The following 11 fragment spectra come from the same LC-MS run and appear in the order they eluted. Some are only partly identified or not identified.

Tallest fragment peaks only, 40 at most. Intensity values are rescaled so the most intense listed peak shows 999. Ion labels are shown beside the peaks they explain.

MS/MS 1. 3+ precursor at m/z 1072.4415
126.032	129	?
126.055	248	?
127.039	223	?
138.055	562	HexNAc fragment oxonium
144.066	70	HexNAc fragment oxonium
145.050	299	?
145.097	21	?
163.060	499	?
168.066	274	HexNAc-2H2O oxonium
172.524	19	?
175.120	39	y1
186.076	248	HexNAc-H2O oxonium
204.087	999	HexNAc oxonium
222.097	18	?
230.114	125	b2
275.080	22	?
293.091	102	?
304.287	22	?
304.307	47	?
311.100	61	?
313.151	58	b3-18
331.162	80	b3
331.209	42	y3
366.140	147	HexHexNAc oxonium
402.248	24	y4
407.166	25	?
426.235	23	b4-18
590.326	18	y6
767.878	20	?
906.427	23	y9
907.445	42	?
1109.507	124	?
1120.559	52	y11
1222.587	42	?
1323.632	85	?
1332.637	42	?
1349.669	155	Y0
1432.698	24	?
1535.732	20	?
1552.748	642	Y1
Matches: {"TQTISDN(HexNAc2Hex9)STAGVR at M+1": "probable, 90%"}
Chemical formula: C123H208N20O78
Calculated mass: 3213.2924 Da

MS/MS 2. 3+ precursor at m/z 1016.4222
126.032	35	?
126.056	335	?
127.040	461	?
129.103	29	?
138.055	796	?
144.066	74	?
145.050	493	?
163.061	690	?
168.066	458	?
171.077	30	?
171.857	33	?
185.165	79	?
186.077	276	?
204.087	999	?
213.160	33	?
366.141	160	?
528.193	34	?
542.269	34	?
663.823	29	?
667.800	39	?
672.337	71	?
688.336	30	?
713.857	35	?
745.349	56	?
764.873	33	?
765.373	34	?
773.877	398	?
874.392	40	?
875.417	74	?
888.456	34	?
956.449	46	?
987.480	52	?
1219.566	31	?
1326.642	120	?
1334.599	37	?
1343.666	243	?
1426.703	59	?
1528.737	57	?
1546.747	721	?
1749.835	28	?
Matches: no reliable match

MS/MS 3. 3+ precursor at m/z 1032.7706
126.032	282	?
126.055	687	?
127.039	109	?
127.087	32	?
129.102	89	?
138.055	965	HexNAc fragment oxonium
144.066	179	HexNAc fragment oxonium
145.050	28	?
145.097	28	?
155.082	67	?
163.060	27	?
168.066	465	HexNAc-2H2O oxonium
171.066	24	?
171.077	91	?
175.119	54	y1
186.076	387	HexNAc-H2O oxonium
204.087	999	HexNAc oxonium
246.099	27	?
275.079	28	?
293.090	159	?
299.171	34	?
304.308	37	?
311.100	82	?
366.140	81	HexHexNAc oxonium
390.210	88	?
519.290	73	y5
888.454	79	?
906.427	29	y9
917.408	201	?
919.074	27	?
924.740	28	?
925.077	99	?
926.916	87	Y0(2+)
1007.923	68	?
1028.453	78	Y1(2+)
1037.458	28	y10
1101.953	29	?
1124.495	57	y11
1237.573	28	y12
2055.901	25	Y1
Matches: {"YSGHGNLSMGNTDTGSVR with an N-glycan of about 1241 Da, composition not settled, taking the precursor as the M+2 isotope peak": "probable, 90%"}

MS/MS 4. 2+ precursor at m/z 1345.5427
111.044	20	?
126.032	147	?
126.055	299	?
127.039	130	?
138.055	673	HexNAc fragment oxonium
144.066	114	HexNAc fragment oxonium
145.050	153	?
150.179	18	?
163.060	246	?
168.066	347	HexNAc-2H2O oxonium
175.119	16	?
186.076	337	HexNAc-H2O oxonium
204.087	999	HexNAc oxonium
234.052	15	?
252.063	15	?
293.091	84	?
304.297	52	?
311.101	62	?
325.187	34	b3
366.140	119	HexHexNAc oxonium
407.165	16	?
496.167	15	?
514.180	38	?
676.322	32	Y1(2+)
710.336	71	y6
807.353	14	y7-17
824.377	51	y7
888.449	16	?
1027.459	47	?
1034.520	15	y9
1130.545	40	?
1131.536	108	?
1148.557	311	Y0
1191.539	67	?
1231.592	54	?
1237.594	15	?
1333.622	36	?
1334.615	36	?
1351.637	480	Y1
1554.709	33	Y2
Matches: {"NPIN(HexNAc2Hex7)GTFEEK at M+1": "probable, 90%"}
Chemical formula: C108H173N15O63
Calculated mass: 2688.0795 Da

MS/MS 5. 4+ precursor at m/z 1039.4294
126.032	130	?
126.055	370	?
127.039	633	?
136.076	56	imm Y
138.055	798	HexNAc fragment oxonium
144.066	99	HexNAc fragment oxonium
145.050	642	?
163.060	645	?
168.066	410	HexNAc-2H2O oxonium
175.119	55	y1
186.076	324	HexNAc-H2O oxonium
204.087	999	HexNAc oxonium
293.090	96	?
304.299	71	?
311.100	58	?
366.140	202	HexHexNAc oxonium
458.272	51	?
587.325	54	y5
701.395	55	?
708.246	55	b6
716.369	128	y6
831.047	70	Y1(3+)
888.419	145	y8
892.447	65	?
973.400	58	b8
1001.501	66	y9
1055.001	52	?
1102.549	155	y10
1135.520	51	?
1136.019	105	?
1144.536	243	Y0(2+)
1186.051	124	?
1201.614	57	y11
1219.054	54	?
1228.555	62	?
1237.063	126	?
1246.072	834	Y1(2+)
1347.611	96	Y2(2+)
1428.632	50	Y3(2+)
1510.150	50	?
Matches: {"YQGEDDHKN(HexNAc2Hex9)VTLGDELANNR at M+2": "probable, 90%"}
Chemical formula: C164H262N32O92
Calculated mass: 4151.6807 Da

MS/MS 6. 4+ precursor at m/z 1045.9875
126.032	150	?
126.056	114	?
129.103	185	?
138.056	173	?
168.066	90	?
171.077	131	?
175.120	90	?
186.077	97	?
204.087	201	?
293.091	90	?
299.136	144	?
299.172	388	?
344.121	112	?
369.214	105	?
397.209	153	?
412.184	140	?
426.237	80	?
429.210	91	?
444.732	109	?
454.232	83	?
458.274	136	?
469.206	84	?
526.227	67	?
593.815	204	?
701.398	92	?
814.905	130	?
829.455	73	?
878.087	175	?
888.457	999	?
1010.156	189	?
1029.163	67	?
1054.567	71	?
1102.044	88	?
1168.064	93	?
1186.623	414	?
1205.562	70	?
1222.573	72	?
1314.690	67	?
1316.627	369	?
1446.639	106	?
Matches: unknown

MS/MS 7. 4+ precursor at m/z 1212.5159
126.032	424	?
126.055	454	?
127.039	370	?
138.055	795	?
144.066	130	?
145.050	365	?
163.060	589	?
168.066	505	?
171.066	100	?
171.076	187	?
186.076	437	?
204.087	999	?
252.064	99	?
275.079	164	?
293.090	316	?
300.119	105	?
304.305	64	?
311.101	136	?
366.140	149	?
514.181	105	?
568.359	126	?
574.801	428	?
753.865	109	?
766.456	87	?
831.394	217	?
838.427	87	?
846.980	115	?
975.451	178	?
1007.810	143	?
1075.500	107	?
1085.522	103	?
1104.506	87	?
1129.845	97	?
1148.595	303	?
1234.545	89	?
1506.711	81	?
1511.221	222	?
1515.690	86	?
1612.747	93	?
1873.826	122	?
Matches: none found

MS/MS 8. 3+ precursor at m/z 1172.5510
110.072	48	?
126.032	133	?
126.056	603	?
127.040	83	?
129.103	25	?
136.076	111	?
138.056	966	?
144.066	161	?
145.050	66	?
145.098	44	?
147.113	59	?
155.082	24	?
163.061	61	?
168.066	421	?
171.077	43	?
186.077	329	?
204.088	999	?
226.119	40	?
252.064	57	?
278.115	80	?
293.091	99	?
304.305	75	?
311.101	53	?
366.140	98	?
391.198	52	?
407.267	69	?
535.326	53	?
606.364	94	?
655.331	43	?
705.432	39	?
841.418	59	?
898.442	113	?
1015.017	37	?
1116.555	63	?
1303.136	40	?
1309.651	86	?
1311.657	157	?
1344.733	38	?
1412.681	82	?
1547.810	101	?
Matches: no peptide assigned

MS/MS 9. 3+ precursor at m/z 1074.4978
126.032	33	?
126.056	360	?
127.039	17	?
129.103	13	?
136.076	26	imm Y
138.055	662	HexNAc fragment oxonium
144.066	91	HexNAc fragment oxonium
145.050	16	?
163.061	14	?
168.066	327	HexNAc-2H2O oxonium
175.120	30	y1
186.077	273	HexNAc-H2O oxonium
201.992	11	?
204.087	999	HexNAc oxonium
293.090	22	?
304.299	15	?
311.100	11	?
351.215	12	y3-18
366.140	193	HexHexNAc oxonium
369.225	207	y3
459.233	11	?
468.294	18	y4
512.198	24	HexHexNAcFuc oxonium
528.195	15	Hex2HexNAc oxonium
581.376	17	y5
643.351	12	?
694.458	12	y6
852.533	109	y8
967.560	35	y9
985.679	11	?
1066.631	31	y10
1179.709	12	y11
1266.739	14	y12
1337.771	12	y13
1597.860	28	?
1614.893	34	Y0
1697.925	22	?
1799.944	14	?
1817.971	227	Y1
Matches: {"YN(HexNAc4Hex4Fuc1)ASLVDGTLLVPPR": "probable, 90%"}
Chemical formula: C135H221N23O66
Calculated mass: 3220.4644 Da
Precursor mass error: +2.2 ppm

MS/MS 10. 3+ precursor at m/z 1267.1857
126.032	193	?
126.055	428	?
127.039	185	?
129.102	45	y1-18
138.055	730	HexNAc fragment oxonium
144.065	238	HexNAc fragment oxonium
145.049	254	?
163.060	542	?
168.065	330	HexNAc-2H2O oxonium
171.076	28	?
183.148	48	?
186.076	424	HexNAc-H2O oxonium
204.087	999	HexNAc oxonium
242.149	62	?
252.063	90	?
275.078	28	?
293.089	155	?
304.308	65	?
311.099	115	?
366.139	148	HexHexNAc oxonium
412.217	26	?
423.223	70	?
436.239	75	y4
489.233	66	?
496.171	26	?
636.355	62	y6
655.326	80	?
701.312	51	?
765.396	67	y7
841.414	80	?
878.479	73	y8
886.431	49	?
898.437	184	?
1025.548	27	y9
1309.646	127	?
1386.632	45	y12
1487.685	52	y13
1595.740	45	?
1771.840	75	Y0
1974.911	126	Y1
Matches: {"GN(HexNAc2Hex10)LTDDMFLESISTTK at M+1": "probable, 90%"}
Chemical formula: C151H248N20O89S
Calculated mass: 3797.5216 Da

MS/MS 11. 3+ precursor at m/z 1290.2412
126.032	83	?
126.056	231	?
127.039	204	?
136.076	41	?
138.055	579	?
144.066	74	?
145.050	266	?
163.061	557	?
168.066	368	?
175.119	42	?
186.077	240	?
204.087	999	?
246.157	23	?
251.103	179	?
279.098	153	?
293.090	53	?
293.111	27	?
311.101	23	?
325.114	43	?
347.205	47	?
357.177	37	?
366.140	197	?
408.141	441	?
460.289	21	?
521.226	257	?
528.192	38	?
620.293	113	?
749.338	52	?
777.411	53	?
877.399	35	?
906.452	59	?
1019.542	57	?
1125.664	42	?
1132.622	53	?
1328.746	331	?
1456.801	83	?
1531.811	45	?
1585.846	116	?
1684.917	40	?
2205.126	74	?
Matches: unidentified

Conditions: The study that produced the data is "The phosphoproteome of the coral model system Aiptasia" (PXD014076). The sample was prepared from Exaiptasia diaphana. Urea lysis, FASP trypsin/Lys-C digestion, high pH reversed-phase fractionation, TiO2 phosphopeptide enrichment, nanoLC on C18 with Q Exactive HF (DDA) or Orbitrap Fusion Lumos (DIA). Conditions of this sample: material: whole anemones; extract: TiO2 phosphopeptide enrichment after high pH fractionation. The protease here was trypsin. Fragmentation | HCD.